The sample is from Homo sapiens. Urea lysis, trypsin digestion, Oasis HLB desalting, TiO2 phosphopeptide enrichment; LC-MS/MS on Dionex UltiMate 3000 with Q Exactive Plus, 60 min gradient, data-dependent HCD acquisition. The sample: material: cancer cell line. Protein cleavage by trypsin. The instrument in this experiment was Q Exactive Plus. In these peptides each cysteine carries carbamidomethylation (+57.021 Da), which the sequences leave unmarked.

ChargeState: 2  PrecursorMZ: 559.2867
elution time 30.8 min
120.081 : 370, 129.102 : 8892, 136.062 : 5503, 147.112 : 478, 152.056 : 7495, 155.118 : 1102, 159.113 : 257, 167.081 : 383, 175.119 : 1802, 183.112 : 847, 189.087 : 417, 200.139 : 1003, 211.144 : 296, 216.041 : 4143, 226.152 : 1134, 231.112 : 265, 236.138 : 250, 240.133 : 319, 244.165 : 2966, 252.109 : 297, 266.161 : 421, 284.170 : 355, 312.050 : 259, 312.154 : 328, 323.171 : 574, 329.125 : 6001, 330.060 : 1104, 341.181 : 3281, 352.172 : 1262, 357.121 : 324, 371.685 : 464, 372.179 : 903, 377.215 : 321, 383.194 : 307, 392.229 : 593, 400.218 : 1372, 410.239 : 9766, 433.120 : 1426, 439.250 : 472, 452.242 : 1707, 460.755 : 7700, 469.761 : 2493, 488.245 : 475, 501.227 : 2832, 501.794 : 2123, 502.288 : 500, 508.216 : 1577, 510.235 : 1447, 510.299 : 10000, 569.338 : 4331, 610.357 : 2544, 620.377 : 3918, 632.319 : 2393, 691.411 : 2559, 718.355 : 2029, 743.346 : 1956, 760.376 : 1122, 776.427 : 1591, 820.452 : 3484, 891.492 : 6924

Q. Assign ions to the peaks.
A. 147.112 y1 +K, 244.165 y2 +P, 508.216 y4 +PS(+79.97), 718.355 y6 +PL, 200.139 b2 +KA, 400.218 b4 +EA, 610.357 b6 +PL, 129.102 y1-H2O, 410.239 y4-H3PO4, 620.377 y6-H3PO4, 691.411 y7-H3PO4, 820.452 y8-H3PO4, 891.492 y9-H3PO4, 183.112 b2-NH3, 312.154 b3-NH3, 383.194 b4-NH3, 240.133 b5-H2O(2+), 776.427 b8-H3PO4, 510.299 precursor-H3PO4(2+)

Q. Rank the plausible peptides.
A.
1) KAEAPLPS(+79.97)PK (99%)